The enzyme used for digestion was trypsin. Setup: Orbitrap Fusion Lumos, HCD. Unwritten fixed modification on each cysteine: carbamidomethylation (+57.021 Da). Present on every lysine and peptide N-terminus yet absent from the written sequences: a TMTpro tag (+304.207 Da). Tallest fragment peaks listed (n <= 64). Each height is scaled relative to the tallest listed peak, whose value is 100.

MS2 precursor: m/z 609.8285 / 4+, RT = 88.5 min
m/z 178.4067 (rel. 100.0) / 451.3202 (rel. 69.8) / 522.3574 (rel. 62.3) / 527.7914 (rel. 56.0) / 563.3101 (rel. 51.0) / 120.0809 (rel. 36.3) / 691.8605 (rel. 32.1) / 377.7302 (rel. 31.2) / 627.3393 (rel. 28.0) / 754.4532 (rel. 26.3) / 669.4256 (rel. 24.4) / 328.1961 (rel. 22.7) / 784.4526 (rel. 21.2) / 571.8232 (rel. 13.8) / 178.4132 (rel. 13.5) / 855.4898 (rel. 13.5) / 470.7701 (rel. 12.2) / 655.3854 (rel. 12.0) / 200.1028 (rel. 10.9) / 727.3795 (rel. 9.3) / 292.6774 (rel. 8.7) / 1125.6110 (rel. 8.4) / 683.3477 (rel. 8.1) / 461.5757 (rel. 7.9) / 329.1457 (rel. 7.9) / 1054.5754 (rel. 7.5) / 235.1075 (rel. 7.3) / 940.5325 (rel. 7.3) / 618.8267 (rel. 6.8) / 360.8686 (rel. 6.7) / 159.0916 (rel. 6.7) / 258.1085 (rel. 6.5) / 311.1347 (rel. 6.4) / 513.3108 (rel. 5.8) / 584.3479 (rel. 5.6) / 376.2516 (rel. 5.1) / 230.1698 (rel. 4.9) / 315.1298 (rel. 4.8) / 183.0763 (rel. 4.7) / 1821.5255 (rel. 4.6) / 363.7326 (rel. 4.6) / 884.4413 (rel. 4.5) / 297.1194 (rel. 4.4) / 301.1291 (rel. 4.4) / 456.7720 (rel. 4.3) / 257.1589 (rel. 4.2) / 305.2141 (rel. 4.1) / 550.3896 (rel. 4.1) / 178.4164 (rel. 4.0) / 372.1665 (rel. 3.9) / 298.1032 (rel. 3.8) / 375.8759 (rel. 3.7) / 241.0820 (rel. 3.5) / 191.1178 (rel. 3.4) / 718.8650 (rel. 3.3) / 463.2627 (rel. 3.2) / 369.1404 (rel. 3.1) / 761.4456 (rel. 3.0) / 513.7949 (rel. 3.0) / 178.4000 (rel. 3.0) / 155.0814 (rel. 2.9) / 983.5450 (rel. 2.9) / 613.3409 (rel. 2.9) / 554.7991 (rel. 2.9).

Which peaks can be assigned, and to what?
451.3202: y1 +K, 522.3574: y2 +A, 669.4256: y3 +F, 784.4526: y4 +D, 855.4898: y5 +A, 983.5450: y6 +Q, 376.2516: b1 +A, 513.3108: b2 +H, 257.1589: b2++, 584.3479: b3 +A, 292.6774: b3++, 655.3854: b4 +A, 328.1961: b4++, 754.4532: b5 +V, 377.7302: b5++, 940.5325: b6 +W, 470.7701: b6++, 1054.5754: b7 +N, 527.7914: b7++, 1125.6110: b8 +A, 563.3101: b8++, 627.3393: b9++ +Q, 691.8605: b10++ +E, 727.3795: b11++ +A, 884.4413: b14++ +QAD, 554.7991: b8-NH3++, 618.8267: b9-NH3++, 683.3477: b10-NH3++, 718.8650: b11-NH3++, 200.1028: AQ internal, 258.1085: QE internal, 301.1291: WN internal, 311.1347: AQE-H2O internal, 315.1298: QAD internal, 329.1457: AQE internal, 372.1665: WNA internal, 120.0809: immonium F, 159.0916: immonium W, 305.2141: intact tag

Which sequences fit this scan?
1. AHAAVWNAQEAQADFAK (0.99)

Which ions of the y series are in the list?
y1, y2, y3, y4, y5 and y6.